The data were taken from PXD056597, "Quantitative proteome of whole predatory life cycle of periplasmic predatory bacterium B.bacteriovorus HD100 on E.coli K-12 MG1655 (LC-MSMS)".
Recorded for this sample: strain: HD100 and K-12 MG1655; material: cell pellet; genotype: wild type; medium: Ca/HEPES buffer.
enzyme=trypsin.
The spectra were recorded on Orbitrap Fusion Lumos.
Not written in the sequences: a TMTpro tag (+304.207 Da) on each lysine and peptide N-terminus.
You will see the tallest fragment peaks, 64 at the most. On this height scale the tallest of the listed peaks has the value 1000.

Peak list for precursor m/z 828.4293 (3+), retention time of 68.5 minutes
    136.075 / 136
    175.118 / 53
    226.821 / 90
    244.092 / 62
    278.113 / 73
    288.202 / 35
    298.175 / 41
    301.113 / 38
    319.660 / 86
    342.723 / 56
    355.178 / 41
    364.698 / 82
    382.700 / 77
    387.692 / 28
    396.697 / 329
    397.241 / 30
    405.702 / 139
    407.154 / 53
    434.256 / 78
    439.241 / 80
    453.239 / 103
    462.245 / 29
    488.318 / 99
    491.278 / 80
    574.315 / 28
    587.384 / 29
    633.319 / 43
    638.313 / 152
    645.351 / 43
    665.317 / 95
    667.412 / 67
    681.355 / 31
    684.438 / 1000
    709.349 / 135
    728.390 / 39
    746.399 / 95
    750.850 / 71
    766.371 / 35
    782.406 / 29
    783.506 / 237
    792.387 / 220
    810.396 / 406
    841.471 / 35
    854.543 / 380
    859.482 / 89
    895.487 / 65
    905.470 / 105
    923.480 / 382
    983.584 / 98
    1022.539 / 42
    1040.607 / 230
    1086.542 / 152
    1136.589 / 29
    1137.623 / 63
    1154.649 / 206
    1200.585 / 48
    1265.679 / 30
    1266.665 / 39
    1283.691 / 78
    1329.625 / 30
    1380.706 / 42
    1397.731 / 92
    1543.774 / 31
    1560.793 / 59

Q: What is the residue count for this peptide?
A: 20 residues in total.

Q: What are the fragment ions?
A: Imm-Y 136.075, y1 175.118, NE internal 244.092, YN internal 278.113, y2 288.202, PVT internal 298.175, ENG internal 301.113, y6 2+ 342.723, VPVT internal 397.241, YNE internal 407.154, b1 434.256, y4 488.318, b2 491.278, b3-CH4SO 574.315, y5 587.384, b3 638.313, b4-CH4SO 645.351, y6-NH3 667.412, a4 681.355, y6 684.438, b4 709.349, b5-CH4SO 746.399, a5 782.406, y7 783.506, b5-H2O 792.387, b5 810.396, y8 854.543, b6-CH4SO 859.482, a6 895.487, b6-H2O 905.470, b6 923.480, y9 983.584, b7-CH4SO 1022.539, y10 1040.607, b7 1086.542, b8-CH4SO 1136.589, y11-NH3 1137.623, y11 1154.649, b8 1200.585, y12-H2O 1265.679, y12-NH3 1266.665, y12 1283.691, b9 1329.625, y13-NH3 1380.706, y13 1397.731, y14-NH3 1543.774, y14 1560.793

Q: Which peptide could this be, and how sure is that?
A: EGM[Oxidation]ATIYNENGEAVPVTVLR 99%

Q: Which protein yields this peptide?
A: Large ribosomal subunit protein uL3 (rplC, Q6MJ15), residues 23 to 42.

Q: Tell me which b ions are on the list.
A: b1, b2, b3, b4, b5, b6, b7, b8 and b9.

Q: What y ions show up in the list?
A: y1, y2, y4, y5, y6, y7, y8, y9, y10, y11, y12, y13 and y14.